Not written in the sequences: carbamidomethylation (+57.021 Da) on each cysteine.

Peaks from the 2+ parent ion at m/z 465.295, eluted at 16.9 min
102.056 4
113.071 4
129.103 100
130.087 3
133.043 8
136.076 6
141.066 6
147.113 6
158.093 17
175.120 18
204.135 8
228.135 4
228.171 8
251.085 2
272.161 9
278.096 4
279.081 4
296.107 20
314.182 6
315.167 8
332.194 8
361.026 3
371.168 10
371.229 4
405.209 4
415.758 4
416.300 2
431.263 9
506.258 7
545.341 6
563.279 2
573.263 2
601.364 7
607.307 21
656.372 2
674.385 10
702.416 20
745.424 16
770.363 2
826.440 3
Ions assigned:
mz,ion
129.103,y1-18
130.087,y1-17
147.113,y1
204.135,y2
228.171,b2
272.161,int. TGI
314.182,y3-18
315.167,y3-17
332.194,y3
371.229,int. TGIV
415.758,y8^2
431.263,y4
601.364,y6
702.416,y7
Assignment: VKTGIVQGK
Chance of being right: 0.99
Chemical formula: C41H76N12O12; Theoretical neutral mass: 928.5706 Da; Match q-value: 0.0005; Order not fixed by the main ion series: G4-I5
Looks chimeric with: NAAEELKR/2 at m/z 465.76, with y1 175.120, y3 416.300, y4 545.341, y5 674.385, y6 745.424

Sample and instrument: Recorded for this sample: material: cell pellet. Enzymatic digestion was performed using trypsin. Mass spectrometer: Q Exactive.